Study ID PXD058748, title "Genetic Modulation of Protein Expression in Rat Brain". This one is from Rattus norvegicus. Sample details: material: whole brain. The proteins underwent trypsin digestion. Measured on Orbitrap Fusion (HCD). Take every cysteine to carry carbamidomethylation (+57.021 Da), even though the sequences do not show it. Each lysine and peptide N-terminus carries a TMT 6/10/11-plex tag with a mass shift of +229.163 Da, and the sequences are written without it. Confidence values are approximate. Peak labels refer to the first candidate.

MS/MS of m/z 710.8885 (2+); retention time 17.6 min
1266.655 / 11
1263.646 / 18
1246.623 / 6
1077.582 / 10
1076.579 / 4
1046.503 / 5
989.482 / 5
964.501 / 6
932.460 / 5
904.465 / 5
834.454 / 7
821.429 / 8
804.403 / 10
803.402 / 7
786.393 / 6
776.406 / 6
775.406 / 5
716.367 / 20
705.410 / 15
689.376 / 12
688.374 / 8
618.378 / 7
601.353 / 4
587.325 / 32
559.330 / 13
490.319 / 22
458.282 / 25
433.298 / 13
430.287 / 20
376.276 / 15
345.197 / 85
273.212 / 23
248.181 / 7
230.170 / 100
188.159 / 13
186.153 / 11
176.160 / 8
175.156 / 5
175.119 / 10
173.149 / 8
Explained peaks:
376.276  y1 +K
433.298  y2 +G
490.319  y3 +G
618.378  y4 +Q
705.410  y5 +S
834.454  y6 +E
1076.579  y8 +LE
345.197  b1 +D
458.282  b2 +L
587.325  b3 +E
716.367  b4 +E
803.402  b5 +S
601.353  y4-NH3
430.287  a2
559.330  a3
688.374  a4
775.406  a5
230.170  whole tag
Peptide: DLEESQGGK (almost certain, 99%)
Calculated mass: 1419.7611 Da | Mass error: +0.9 ppm | Matched intensity: 67% | Protein match: Kazrin (Kazn, Q5FWS6) | Organism: Rattus norvegicus